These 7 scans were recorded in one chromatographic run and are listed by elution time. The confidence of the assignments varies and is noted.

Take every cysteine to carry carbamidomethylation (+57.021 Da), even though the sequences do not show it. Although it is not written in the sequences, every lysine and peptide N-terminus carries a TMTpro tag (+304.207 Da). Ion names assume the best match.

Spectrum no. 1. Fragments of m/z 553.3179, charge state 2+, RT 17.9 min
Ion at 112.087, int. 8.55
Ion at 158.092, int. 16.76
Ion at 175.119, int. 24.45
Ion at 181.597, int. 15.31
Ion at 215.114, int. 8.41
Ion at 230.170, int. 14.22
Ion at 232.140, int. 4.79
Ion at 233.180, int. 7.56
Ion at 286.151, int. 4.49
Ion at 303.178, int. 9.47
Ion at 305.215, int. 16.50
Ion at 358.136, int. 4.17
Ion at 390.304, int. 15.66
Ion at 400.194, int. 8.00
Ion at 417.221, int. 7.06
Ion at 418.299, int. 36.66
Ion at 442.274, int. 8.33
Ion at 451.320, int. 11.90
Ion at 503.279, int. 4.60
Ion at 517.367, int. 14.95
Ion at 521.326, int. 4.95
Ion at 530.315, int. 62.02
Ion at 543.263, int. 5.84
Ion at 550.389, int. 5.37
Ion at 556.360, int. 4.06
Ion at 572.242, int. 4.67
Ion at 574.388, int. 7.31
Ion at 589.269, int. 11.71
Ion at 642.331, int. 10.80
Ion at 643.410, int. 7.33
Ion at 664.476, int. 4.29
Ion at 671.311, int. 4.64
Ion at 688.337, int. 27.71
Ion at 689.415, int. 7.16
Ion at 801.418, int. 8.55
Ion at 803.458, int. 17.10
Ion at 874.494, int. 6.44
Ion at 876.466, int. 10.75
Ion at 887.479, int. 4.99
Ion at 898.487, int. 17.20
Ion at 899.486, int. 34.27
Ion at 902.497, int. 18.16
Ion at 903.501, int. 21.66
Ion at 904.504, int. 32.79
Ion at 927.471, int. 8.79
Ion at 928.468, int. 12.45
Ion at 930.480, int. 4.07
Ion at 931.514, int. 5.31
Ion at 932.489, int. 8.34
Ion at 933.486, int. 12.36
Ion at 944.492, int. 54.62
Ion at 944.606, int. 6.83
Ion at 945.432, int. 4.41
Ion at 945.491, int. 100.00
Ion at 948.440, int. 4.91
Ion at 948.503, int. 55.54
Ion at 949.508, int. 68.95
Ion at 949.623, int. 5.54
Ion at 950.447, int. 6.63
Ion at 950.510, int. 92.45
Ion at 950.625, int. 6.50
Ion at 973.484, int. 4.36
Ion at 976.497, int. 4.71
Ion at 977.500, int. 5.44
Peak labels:
175.119 y1 +R
232.140 y2 +G
303.178 y3 +A
417.221 y4 +N
589.269 y6 +GS(fo)
688.337 y7 +V
418.299 b1 +I
517.367 b2 +V
574.388 b3 +G
689.415 b4 +S(fo)
803.458 b5 +N
874.494 b6 +A
931.514 b7 +G
158.092 y1-NH3
215.114 y2-NH3
286.151 y3-NH3
400.194 y4-NH3
572.242 y6-NH3
671.311 y7-NH3
390.304 a1
358.136 int GS(fo)NA
112.087 imm(R-NH3)
305.215 tag ion
Peptide matches:
* IVGS(fo)NAGR - 90%
Explained intensity: 26%
Cleavages seen: 7 of 7
Species: Mus musculus
Order taken from the database: none

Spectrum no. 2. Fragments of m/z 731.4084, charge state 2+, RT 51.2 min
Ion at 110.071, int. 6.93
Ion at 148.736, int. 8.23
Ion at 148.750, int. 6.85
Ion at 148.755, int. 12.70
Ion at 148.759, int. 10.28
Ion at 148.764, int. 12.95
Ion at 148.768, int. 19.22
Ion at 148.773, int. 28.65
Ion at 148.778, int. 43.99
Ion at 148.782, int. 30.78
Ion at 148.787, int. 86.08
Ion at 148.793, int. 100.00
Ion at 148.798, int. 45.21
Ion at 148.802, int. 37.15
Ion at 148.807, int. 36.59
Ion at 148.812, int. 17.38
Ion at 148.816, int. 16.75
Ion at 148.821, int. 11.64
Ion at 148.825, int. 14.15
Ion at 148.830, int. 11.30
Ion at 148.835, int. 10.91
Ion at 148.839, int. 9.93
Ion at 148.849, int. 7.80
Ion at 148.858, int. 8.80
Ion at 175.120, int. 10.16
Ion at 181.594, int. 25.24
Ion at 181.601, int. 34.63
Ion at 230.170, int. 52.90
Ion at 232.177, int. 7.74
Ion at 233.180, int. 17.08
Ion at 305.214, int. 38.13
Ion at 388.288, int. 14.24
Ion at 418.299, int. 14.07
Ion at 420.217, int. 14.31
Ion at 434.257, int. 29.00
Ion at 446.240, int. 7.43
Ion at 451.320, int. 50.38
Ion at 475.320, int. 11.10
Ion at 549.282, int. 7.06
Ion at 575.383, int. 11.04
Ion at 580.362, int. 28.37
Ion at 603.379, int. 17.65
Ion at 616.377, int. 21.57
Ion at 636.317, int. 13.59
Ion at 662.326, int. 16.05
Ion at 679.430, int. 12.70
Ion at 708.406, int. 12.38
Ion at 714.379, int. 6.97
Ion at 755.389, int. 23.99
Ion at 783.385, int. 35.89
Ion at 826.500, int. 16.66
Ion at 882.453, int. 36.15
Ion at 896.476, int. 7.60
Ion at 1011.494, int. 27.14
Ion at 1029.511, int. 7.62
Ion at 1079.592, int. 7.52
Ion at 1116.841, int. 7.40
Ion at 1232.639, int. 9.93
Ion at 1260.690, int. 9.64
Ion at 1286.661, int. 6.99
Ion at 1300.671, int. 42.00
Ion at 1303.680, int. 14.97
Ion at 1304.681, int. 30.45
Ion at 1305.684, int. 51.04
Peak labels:
451.320 y1 +K
580.362 y2 +E
679.430 y3 +V
826.500 y4 +F
434.257 b1 +E
549.282 b2 +S(fo)
636.317 b3 +S
783.385 b4 +F
882.453 b5 +V
1011.494 b6 +E
755.389 a4
305.214 tag ion
Peptide matches:
* ES(fo)SFVEK - 85%
* ESS(fo)FVEK - 5%
Too few site-determining ions to place the modification firmly.
Explained intensity: 23%
Cleavages seen: 6 of 6
Species: Mus musculus
Order taken from the database: none

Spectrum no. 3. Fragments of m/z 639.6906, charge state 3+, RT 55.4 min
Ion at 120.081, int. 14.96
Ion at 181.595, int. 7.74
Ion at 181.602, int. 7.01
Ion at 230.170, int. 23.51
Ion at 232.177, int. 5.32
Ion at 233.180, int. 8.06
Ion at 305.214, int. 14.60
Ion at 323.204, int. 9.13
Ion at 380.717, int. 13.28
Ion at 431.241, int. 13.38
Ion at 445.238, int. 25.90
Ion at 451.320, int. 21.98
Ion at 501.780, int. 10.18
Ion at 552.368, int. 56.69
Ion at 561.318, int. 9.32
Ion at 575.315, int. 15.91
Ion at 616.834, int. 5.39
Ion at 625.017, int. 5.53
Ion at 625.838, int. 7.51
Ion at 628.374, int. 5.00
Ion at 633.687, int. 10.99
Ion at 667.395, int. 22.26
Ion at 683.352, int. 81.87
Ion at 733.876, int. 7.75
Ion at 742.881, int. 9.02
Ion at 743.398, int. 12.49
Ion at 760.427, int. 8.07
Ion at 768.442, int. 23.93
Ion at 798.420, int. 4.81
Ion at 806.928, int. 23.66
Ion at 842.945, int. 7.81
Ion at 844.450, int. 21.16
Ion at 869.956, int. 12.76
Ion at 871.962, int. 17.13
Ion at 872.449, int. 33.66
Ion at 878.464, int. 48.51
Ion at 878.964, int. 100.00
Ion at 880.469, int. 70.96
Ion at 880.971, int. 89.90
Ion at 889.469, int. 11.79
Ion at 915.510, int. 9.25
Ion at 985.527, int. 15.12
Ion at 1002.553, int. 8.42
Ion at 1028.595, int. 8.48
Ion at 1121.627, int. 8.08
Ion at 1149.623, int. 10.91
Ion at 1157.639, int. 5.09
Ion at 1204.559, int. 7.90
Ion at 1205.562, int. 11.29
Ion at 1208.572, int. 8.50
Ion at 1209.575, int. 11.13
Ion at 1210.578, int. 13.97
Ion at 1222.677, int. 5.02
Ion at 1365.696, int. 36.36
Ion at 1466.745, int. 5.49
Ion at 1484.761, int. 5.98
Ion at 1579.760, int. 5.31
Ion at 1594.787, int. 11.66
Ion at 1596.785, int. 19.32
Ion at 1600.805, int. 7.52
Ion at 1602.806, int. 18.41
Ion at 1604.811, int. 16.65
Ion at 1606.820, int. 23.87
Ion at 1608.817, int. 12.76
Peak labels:
451.320 y1 +K
552.368 y2 +T
667.395 y3 +D
768.442 y4 +T
915.510 y5 +F
1028.595 y6 +L
1157.639 y7 +E
323.204 b3 2+ +PSR
760.427 b4 +D
380.717 b4 2+
889.469 b5 +E
445.238 b5 2+
1002.553 b6 +L
501.780 b6 2+
1149.623 b7 +F
575.315 b7 2+
625.838 b8 2+ +T
1365.696 b9 +D
683.352 b9 2+
1466.745 b10 +T
733.876 b10 2+
628.374 b3-NH3
743.398 b4-NH3
872.449 b5-NH3
985.527 b6-NH3
616.834 b8-H2O 2+
1121.627 a7
633.687 prec-H2O 3+
120.081 imm(F)
305.214 tag ion
Peptide matches:
* PSRDELFTDTK - 99%
Explained intensity: 44%
Cleavages seen: 8 of 10
Species: Mus musculus
Order taken from the database: P1-R3

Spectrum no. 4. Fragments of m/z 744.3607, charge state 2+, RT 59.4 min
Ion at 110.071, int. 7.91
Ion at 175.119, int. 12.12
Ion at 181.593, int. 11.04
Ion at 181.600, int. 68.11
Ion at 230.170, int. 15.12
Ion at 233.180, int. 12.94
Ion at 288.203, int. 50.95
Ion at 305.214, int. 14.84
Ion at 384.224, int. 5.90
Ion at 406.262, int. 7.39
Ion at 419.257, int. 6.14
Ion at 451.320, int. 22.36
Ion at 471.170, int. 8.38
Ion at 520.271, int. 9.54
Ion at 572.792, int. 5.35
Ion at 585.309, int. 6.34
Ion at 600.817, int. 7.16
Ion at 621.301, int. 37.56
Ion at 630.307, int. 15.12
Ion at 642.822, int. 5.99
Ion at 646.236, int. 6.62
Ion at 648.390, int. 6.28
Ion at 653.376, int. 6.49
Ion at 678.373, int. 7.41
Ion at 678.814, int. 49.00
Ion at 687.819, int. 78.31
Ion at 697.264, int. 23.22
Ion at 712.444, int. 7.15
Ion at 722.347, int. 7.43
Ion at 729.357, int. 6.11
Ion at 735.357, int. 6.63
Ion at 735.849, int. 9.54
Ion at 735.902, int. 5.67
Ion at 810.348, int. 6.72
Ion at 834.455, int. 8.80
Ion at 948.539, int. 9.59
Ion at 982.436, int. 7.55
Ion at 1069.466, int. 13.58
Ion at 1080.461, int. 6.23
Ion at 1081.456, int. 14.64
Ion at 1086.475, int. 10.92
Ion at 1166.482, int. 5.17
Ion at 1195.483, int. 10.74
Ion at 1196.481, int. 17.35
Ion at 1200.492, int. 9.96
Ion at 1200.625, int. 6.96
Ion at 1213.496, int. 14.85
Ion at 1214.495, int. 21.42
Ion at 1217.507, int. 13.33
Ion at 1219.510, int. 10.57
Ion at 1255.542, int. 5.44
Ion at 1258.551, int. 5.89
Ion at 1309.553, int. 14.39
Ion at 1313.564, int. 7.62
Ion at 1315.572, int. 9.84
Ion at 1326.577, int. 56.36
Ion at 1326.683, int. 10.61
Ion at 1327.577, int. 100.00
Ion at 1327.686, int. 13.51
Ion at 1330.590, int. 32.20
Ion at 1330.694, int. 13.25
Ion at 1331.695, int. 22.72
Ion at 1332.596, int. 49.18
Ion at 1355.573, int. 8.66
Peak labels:
471.170 y4
697.264 y6 +PE
810.348 y7 +I
982.436 y9 +AT
1069.466 y10 +S
419.257 b1 +N
678.373 b4 +SAT
735.357 prec-H2O 2+
735.849 prec-NH3 2+
305.214 tag ion
Peptide matches:
* NSATIPESDDL with a sodium ion in place of a proton (+21.982 Da); the site is not settled - 40%

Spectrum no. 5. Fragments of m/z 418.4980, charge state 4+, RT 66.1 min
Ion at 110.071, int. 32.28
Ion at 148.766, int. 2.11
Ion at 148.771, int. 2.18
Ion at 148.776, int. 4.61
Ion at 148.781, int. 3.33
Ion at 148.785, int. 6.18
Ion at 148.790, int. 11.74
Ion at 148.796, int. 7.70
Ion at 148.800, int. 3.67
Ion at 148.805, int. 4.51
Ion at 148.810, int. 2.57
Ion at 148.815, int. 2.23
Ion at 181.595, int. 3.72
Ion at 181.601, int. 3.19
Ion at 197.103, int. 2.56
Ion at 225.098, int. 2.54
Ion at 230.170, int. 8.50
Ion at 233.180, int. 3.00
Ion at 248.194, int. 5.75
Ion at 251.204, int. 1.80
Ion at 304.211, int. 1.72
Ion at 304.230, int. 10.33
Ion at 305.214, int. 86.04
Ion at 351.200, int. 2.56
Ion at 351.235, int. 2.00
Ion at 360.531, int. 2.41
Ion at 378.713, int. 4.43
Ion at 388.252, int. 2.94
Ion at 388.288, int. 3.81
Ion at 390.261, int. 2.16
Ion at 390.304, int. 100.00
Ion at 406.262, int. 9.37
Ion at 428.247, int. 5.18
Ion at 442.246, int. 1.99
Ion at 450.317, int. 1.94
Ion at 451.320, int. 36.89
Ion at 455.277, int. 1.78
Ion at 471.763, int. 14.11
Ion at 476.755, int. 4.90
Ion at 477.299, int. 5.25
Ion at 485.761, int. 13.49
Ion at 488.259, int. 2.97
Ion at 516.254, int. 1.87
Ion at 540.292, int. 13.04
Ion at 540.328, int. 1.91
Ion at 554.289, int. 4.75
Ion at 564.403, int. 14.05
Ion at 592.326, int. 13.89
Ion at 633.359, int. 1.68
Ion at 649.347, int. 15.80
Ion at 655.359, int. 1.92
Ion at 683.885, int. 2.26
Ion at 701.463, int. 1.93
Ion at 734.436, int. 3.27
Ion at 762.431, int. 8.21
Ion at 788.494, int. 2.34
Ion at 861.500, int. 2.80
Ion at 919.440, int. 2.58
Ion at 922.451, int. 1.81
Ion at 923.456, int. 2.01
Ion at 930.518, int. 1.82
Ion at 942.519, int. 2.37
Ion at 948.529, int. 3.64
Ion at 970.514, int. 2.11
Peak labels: nothing assigned
Peptide matches: none found

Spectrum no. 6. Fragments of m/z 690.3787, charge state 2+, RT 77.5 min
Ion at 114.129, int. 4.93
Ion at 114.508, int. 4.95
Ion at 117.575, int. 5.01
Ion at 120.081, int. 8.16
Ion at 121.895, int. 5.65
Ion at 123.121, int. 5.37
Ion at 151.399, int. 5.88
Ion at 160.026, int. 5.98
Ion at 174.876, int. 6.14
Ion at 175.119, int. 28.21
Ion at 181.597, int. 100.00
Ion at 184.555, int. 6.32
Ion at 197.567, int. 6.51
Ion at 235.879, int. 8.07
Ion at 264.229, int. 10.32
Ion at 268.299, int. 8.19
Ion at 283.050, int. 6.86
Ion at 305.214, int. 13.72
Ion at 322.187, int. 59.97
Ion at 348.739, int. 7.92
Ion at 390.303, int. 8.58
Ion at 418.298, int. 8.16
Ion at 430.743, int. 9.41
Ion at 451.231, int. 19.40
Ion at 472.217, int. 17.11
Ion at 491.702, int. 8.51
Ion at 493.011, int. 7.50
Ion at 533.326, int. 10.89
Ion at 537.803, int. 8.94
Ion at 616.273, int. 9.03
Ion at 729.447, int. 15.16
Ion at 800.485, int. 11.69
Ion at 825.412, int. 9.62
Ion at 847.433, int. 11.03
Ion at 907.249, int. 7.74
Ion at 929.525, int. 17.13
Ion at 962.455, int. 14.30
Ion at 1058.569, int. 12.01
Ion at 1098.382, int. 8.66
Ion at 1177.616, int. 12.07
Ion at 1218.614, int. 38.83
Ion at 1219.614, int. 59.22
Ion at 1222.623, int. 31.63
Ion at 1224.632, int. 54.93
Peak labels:
175.119 y1 +R
322.187 y2 +F
451.231 y3 +E
847.433 y7
962.455 y8 +S(fo)
418.298 b1 +L
533.326 b2 +S(fo)
729.447 b4 +PV
800.485 b5 +A
929.525 b6 +E
1058.569 b7 +E
390.303 a1
120.081 imm(F)
305.214 tag ion
Peptide matches:
* LS(fo)PVAEEFR - 90%
Explained intensity: 33%
Cleavages seen: 7 of 8
Species: Mus musculus
Order taken from the database: P3-V4

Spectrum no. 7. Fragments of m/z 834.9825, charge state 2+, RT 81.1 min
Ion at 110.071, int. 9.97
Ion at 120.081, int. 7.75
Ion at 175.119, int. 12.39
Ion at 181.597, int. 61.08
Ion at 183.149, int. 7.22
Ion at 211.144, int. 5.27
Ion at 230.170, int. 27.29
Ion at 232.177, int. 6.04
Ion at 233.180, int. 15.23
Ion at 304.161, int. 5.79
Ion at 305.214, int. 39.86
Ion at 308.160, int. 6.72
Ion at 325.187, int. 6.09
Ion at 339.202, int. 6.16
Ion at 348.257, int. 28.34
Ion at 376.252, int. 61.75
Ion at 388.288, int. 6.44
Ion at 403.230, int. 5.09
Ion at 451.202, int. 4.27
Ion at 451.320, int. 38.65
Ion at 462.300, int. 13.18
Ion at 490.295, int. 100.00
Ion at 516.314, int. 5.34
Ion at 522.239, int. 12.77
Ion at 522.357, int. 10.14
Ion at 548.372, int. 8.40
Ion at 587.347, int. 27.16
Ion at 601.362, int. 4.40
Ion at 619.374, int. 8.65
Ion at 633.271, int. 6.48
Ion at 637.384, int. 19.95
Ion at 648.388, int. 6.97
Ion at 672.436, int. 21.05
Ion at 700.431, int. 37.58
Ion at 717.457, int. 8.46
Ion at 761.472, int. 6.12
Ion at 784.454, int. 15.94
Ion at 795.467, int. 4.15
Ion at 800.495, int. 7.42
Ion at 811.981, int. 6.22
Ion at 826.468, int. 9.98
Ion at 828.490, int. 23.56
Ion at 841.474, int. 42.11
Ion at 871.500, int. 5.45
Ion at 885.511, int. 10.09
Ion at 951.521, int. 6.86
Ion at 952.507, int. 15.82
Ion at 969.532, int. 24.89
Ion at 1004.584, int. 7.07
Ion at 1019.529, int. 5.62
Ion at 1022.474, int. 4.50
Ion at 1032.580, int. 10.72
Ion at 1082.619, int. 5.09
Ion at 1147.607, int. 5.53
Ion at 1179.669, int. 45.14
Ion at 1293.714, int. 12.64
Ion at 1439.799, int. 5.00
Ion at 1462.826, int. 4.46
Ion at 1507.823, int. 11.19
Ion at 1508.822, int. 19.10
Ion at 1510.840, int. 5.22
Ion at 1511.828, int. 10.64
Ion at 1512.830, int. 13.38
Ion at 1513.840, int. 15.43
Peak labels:
451.320 y1 +K
522.357 y2 +A
637.384 y3 +S(fo)
784.454 y4 +F
841.474 y5 +G
969.532 y6 +Q
1082.619 y7 +I
1179.669 y8 +P
1293.714 y9 +N
376.252 b1 +A
490.295 b2 +N
587.347 b3 +P
700.431 b4 +I
828.490 b5 +Q
885.511 b6 +G
1032.580 b7 +F
1147.607 b8 +S(fo)
619.374 y3-H2O
951.521 y6-H2O
952.507 y6-NH3
348.257 a1
462.300 a2
672.436 a4
800.495 a5
1004.584 a7
826.468 prec-NH3 2+
183.149 int PI-CO
211.144 int PI
325.187 int NPI
339.202 int PIQ
120.081 imm(F)
305.214 tag ion
Peptide matches:
* ANPIQGFS(fo)AK - 90%
Explained intensity: 67%
Cleavages seen: 9 of 9
Species: Mus musculus
Order taken from the database: none

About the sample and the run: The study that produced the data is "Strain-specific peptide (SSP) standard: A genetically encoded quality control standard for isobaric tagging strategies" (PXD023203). Derived from Mus musculus. Conditions of this sample: material: liver; mixed channels: liver from 8 mouse strains (129S1/SvImJ, A/J, C57BL/6J, CAST/EiJ, NOD/ShiLtJ, NZO/HlLtJ, PWK/PhJ, WSB/EiJ). Protease: trypsin. Fragmentation was carried out by HCD, with Orbitrap Eclipse as the instrument.